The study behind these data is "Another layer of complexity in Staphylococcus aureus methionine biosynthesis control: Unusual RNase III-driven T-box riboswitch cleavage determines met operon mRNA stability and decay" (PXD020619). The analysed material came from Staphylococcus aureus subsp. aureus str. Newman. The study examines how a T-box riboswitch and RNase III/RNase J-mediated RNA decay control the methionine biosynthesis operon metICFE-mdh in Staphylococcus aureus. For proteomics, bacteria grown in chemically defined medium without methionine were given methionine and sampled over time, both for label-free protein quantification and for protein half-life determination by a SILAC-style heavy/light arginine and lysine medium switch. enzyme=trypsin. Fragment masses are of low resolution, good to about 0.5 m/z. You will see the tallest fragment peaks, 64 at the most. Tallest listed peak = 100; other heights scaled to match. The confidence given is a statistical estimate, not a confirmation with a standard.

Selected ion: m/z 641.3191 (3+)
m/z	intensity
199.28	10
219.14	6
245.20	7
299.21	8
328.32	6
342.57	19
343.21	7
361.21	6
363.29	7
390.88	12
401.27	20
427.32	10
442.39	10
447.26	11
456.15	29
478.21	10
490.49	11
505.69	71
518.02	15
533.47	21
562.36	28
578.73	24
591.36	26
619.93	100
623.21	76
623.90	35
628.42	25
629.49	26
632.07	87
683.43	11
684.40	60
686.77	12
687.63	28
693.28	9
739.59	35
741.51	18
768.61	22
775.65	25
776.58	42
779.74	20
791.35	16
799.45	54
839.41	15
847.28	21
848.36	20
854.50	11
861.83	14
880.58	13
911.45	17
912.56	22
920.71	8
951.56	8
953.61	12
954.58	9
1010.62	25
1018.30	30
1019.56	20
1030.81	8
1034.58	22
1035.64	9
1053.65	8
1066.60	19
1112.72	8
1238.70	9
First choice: HGHSYDTIVIDPPSFAR[Label:13C(6)15N(4)]
Posterior probability: 0.80
Peak identities: 490.49 (y4) | 684.40 (y6) | 799.45 (y7) | 912.56 (y8) | 911.45 (b8) | 456.15 (b8++) | 1010.62 (b9) | 505.69 (b9++) | 562.36 (b10++) | 1238.70 (b11) | 619.93 (b11++) | 401.27 (b4-H2O) | 447.26 (b8-H2O++)